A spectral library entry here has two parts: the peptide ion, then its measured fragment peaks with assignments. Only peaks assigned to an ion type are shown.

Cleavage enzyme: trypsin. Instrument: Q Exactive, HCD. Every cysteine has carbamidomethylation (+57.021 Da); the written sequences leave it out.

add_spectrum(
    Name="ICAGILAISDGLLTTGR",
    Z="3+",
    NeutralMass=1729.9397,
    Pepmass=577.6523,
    mzs=np.array([434.236, 547.320, 717.426, 919.477, 832.451, 628.351, 402.179, 699.391, 515.263, 901.479, 260.088, 175.119, 289.098, 487.272, 232.139]),
    intensities=np.array([100, 90, 81, 44, 38, 32, 31, 31, 29, 24, 23, 19, 17, 15, 14]),
    ion=["y4+", "y5+", "y7+", "y9+", "y8+", "b6+", "b4+", "b7+", "b5+", "y9-H2O+", "int. SDG", "y1+", "int. CAG", "a5+", "y2+"]
)
Confidence: 0.98

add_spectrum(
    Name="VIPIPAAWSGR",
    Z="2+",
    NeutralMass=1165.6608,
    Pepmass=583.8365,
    mzs=np.array([744.381, 183.150, 86.097, 372.694, 185.165, 211.145, 954.516, 159.092, 213.160, 576.294, 647.327, 169.098, 141.103, 310.213, 175.120, 505.253, 240.135, 857.463, 319.173, 302.148]),
    intensities=np.array([100, 80, 77, 50, 48, 30, 30, 21, 15, 13, 13, 11, 8, 7, 6, 6, 5, 4, 3, 3]),
    ion=["y7+", "int. IP-CO", "L/I immonium", "y7++", "a2+", "int. IP", "y9+", "W immonium", "b2+", "y5+", "y6+", "int. PA", "int. PA-CO", "b3+", "y1+", "y4+", "int. PAA", "y8+", "y3+", "y3-NH3+"]
)
Confidence: 0.99